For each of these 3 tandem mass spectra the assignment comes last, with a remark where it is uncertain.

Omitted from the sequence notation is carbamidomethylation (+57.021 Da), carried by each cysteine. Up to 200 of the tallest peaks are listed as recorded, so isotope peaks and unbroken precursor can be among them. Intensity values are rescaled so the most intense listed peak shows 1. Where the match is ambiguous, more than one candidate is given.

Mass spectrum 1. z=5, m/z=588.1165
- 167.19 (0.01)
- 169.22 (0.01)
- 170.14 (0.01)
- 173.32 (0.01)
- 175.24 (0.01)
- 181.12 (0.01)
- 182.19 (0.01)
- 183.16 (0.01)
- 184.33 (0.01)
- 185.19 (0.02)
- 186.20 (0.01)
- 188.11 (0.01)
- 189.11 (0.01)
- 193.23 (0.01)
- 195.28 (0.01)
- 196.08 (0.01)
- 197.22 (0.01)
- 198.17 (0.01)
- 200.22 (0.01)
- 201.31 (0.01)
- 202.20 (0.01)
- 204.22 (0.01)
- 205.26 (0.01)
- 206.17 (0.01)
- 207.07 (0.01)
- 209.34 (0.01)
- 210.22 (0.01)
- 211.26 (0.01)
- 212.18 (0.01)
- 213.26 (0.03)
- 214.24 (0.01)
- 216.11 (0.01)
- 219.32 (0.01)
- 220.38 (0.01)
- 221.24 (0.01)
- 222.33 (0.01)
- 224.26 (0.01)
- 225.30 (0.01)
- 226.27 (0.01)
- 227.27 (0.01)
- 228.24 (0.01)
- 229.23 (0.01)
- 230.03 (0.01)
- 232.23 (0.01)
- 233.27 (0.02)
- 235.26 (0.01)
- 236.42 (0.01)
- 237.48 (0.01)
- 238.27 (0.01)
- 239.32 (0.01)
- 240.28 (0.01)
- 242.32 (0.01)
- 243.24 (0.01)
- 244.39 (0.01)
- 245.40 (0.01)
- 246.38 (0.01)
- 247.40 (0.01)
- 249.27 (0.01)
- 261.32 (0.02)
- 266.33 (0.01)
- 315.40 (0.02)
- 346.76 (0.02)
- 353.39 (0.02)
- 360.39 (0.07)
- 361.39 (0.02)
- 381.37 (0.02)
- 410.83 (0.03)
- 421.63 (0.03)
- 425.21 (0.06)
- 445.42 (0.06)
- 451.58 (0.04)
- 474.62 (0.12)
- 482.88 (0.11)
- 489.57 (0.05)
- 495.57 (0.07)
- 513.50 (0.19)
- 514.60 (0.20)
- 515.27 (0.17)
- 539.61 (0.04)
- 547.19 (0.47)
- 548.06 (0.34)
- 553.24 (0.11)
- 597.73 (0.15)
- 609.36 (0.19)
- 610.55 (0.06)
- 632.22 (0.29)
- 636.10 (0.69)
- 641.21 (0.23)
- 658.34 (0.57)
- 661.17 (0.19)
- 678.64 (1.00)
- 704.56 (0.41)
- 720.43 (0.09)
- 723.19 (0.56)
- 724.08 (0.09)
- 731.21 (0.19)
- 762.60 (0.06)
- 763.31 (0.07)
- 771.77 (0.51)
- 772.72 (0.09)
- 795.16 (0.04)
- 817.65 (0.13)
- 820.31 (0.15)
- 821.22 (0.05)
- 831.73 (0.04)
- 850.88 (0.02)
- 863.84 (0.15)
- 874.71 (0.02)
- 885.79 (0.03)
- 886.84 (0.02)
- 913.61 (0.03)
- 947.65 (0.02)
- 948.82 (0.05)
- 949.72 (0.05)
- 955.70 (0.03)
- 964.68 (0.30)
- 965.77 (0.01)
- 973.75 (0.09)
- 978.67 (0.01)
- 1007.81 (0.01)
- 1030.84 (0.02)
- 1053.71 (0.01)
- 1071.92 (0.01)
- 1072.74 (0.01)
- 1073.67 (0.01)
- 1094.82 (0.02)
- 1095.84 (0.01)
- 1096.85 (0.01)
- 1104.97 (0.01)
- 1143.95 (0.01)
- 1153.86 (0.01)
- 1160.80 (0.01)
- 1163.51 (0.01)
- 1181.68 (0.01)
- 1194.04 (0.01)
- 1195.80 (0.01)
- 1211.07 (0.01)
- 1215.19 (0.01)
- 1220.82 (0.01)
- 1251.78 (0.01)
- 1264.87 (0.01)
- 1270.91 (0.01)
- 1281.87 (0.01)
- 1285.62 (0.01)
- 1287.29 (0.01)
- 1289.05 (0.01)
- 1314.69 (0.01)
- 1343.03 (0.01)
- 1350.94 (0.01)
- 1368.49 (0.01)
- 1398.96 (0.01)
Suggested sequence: QVAVRPQSVFVSPPPKDNN[+0.9840]LSCALRR, doubtful, 35%; QVAVRPQSVFVSPPPKDN[+0.9840]NLSCALRR, doubtful, 25%; QVAVRPQSVFVSPPPKDNNLSCALR[+0.9840]R, doubtful, 20%
The fragments leave the site open.
Neutral mass: 2935.546 Da
Assigned peaks (first sequence): 515.27 [y4]; 553.24 [y9^2]; 723.19 [y12^2 +PKD]; 771.77 [y13^2 +P]; 514.60 [y13^3]; 820.31 [y14^2 +P]; 547.19 [y14^3]; 609.36 [y16^3 +VS]; 658.34 [y17^3 or y5-NH3]

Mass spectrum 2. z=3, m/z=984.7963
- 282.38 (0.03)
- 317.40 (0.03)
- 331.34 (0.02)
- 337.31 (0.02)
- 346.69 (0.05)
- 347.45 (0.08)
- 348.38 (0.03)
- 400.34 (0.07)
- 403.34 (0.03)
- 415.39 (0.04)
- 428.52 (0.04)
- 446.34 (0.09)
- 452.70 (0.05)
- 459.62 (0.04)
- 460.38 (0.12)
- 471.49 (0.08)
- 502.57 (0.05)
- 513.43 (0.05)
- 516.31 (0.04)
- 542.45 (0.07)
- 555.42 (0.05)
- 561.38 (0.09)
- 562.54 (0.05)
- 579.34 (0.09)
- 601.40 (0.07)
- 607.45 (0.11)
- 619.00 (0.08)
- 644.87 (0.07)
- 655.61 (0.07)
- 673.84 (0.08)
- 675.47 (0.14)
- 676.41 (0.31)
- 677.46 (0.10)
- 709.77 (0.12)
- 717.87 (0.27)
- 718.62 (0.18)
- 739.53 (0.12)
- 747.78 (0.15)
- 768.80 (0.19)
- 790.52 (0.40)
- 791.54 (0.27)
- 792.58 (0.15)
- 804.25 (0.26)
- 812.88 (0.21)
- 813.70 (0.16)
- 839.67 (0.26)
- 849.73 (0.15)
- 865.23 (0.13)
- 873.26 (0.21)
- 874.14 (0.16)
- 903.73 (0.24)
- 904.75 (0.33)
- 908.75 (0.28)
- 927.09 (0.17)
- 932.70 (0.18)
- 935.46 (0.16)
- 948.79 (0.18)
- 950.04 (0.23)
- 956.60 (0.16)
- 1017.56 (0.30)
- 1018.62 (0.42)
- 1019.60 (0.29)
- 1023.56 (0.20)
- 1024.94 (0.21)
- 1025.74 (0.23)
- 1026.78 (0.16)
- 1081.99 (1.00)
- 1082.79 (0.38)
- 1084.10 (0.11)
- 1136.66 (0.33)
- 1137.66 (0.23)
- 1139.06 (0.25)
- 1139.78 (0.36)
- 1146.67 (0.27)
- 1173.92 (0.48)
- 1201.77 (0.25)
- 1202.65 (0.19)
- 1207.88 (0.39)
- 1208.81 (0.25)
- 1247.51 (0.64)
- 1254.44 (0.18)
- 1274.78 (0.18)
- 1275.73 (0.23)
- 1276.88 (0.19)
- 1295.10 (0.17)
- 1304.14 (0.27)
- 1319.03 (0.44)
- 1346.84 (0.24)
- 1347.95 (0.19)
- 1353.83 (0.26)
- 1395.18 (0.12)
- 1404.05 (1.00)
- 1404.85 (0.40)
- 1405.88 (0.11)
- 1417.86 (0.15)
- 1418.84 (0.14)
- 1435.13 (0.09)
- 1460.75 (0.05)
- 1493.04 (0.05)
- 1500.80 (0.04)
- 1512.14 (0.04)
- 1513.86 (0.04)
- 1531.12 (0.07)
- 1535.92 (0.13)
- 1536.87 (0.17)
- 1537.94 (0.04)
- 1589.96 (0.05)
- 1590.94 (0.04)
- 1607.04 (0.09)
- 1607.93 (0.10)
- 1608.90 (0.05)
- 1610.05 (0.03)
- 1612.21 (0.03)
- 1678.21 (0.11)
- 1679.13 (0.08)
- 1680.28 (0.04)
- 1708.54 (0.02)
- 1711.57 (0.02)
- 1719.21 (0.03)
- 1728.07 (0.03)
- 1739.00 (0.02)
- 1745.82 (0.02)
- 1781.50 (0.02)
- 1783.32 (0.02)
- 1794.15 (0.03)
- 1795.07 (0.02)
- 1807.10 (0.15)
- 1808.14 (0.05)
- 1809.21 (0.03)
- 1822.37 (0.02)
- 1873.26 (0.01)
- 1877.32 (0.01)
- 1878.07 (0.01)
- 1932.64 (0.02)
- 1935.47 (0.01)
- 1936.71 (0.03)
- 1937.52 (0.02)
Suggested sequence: SCVLFNCAALASQIAAEQNLDN[+0.9840]DEGLK, tentative, 60%; SCVLFNCAALASQIAAEQ[+0.9840]NLDNDEGLK, doubtful, 15%; SCVLFNCAALASQIAAEQN[+0.9840]LDNDEGLK, doubtful, 15%
The fragments leave the site open.
Organism: Homo sapiens; Neutral mass: 2951.367 Da
Assigned peaks (first sequence): 317.40 [y3 +GLK]; 446.34 [y4 +E]; 561.38 [y5 +D]; 676.41 [y6 +N[+0.9840]]; 1018.62 [y9 +NLD]; 1146.67 [y10 +Q]; 1275.73 [y11 +E]; 1346.84 [y12 +A]; 1417.86 [y13 +A]; 709.77 [y13^2]; 1745.82 [y16 +SQI]; 1173.92 [y22^2]; 1247.51 [y23^2 +F]; 460.38 [b4]; 607.45 [b5 +F]; 1023.56 [b9]; 1136.66 [b10 +L]; 1207.88 [b11 +A]; 1535.92 [b14 +SQI]; 768.80 [b14^2]; 1607.04 [b15 +A]; 804.25 [b15^2]; 839.67 [b16^2 +A]; 1807.10 [b17 +E]; 1081.99 [b20^2 +QNL]; 1139.06 [b21^2 +D]; 1254.44 [b23^2 +N[+0.9840]D]; 1319.03 [b24^2 +E]; 1404.05 [b26^2 +GL]; 1513.86 [y14-NH3]; 956.60 [y18-H2O^2]; 935.46 [b8-NH3]; 1589.96 [b15-NH3]; 677.46 [y6 iso1]; 1019.60 [y9 iso1]; 1137.66 [b10 iso1]; 1208.81 [b11 iso1]; 1276.88 [y11 iso1]; 1347.95 [y12 iso1]; 1418.84 [y13 iso1]; 1590.94 [b15-NH3 iso1]; 1607.93 [b15 iso1]; 1808.14 [b17 iso1]

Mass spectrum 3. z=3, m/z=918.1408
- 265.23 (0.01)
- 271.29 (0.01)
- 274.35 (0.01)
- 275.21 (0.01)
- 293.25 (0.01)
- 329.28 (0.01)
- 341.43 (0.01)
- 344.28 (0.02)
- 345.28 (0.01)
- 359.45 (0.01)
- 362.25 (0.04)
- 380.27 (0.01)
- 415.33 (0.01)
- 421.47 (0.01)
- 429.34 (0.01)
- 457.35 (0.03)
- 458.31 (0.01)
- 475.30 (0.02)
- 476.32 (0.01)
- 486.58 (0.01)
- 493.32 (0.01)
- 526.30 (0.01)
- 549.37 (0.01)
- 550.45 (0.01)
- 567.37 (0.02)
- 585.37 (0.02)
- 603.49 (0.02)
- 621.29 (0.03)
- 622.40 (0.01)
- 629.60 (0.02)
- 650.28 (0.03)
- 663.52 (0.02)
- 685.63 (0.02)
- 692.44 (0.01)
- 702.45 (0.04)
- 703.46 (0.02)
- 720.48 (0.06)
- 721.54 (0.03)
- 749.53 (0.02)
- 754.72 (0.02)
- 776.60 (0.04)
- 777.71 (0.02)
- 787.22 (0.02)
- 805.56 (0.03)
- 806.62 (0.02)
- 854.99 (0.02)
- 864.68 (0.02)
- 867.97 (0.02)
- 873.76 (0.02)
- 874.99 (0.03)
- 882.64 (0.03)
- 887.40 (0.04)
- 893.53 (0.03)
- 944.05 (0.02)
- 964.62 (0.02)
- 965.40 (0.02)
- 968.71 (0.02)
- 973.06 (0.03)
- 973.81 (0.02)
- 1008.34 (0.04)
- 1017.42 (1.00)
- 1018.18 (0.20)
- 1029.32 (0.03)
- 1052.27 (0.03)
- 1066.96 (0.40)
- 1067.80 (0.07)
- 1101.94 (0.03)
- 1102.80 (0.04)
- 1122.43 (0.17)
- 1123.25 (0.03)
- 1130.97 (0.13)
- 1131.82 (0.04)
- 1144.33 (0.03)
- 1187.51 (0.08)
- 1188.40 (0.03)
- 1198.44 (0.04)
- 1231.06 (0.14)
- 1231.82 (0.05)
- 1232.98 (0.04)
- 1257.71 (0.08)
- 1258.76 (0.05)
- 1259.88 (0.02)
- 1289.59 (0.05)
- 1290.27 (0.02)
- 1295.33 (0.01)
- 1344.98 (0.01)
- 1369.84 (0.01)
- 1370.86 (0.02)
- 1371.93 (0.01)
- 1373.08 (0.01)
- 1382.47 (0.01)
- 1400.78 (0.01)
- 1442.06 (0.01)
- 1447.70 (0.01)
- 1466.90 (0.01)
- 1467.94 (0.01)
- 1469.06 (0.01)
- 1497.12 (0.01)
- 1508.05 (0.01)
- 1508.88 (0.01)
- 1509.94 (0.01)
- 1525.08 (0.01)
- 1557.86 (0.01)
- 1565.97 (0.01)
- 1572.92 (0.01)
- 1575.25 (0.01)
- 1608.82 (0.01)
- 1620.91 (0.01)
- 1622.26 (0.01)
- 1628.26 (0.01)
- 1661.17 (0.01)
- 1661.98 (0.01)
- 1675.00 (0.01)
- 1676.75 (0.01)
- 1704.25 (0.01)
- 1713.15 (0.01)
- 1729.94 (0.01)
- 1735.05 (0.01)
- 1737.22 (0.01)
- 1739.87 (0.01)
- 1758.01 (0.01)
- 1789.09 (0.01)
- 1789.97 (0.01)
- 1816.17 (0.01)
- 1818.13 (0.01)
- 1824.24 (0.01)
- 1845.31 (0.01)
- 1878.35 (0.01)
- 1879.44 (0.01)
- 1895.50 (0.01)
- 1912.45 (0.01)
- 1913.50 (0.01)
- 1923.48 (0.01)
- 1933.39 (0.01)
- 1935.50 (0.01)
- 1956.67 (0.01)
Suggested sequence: [+42.0106]-SYSLQVPSDILHLPVELHDFSWK, leaning, 80%
Neutral mass: 2751.401 Da
Assigned peaks: 1257.71 [y10]; 1370.86 [y11 +L]; 968.71 [y16^2]; 1017.42 [y17^2 +P]; 1066.96 [y18^2 +V]; 1130.97 [y19^2 +Q]; 1231.06 [y21^2 +SL]; 621.29 [b5]; 720.48 [b6 +V]; 1122.43 [y19-NH3^2]; 362.25 [b3-H2O]; 475.30 [b4-H2O]; 702.45 [b6-H2O]; 887.40 [b8-NH3]; 476.32 [b4-H2O iso1]; 622.40 [b5 iso1]; 703.46 [b6-H2O iso1]; 721.54 [b6 iso1]; 1258.76 [y10 iso1]; 1371.93 [y11 iso1]

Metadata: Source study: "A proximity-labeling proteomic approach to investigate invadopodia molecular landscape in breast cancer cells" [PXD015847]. The sample was taken from Homo sapiens. The protease used was trypsin. The instrument in this experiment was LTQ Orbitrap Velos. Low-resolution MS/MS; allow 0.5 m/z on fragment masses.